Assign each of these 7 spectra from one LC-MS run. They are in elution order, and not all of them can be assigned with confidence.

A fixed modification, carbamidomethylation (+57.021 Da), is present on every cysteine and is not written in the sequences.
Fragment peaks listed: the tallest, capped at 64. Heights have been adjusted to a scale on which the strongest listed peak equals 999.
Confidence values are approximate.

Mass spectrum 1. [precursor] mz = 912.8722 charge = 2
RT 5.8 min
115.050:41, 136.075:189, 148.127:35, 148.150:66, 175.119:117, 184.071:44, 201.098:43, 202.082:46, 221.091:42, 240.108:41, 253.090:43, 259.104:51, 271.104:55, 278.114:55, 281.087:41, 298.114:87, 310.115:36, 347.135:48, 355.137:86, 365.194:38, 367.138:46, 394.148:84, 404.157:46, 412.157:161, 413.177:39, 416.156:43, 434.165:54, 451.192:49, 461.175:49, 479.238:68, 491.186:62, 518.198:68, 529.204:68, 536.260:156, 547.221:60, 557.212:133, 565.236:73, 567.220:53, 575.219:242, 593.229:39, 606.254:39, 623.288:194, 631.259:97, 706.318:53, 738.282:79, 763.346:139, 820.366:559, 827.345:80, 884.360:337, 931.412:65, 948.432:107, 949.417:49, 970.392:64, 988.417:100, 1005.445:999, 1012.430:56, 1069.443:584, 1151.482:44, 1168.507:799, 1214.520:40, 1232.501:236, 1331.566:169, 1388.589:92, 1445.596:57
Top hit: unknown

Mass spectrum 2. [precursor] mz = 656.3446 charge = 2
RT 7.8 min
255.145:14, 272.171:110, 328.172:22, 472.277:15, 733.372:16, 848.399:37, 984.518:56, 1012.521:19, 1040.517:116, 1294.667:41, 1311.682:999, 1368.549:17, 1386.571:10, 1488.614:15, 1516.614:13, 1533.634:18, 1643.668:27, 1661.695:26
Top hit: no peptide assigned

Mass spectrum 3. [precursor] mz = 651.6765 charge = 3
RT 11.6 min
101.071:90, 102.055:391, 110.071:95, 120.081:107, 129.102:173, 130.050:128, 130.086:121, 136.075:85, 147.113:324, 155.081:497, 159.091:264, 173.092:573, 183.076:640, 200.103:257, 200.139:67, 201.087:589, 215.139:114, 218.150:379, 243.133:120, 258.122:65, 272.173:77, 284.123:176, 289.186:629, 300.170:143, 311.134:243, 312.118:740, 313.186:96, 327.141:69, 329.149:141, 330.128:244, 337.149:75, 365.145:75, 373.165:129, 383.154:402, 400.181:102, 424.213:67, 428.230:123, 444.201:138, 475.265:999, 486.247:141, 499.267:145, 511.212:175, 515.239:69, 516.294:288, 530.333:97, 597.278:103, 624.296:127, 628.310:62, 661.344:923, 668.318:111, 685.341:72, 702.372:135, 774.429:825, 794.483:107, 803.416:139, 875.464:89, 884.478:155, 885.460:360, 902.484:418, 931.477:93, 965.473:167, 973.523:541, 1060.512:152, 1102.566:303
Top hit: not identified

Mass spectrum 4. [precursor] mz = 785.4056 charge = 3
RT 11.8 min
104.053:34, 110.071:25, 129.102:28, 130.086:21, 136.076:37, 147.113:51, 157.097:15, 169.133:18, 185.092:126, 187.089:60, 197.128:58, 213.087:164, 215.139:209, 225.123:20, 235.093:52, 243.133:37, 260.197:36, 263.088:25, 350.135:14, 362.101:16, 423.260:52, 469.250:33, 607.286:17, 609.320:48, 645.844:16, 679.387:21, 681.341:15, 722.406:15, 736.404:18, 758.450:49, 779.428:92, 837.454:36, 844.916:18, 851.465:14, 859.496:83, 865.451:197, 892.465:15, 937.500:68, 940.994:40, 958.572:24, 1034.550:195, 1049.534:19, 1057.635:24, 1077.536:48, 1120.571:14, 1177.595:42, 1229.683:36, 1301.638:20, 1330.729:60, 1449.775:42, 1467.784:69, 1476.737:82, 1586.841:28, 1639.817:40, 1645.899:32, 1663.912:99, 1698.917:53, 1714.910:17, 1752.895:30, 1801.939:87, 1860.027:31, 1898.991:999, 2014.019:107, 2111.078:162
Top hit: none found

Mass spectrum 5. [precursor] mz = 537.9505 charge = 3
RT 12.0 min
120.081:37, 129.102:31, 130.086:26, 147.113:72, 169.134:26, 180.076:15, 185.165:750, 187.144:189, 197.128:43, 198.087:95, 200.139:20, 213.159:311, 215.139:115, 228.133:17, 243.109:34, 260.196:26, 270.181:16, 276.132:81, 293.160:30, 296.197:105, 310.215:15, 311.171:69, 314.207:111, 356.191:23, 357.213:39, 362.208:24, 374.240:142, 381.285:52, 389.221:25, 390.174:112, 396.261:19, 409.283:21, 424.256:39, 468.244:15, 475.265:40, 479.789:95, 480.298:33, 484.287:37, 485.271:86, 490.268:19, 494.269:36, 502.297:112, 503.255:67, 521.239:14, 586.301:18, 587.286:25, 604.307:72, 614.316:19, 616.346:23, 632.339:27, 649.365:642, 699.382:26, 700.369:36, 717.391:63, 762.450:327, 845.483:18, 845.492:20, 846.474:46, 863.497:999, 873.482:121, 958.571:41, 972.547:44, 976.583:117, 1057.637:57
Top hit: no confident match

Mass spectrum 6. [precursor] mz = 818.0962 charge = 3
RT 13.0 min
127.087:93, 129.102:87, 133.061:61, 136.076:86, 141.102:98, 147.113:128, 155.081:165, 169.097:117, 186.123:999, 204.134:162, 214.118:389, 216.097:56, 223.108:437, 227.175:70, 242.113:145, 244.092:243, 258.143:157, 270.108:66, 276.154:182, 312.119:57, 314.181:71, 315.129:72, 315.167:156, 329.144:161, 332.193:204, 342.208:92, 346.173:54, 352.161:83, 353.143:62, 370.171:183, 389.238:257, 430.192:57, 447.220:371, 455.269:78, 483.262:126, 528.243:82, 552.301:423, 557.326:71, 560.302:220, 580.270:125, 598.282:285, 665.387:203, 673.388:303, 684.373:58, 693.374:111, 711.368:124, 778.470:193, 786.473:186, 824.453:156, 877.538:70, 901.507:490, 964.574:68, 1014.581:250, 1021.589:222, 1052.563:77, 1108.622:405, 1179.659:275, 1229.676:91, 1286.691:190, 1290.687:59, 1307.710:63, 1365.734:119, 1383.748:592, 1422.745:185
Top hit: no confident match

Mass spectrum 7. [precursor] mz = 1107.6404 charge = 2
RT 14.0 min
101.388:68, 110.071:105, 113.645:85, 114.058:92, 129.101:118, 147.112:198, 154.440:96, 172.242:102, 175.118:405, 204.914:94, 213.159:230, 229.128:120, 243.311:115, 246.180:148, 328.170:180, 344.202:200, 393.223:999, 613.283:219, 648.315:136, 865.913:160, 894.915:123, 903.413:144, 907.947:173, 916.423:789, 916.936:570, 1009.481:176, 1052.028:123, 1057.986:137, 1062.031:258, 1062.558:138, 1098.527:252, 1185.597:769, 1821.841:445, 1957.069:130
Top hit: no reliable match

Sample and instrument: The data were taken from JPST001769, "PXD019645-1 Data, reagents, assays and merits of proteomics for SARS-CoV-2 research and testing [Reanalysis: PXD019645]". Digestion of the proteins employed trypsin. Tandem mass spectra were obtained on Orbitrap Fusion Lumos.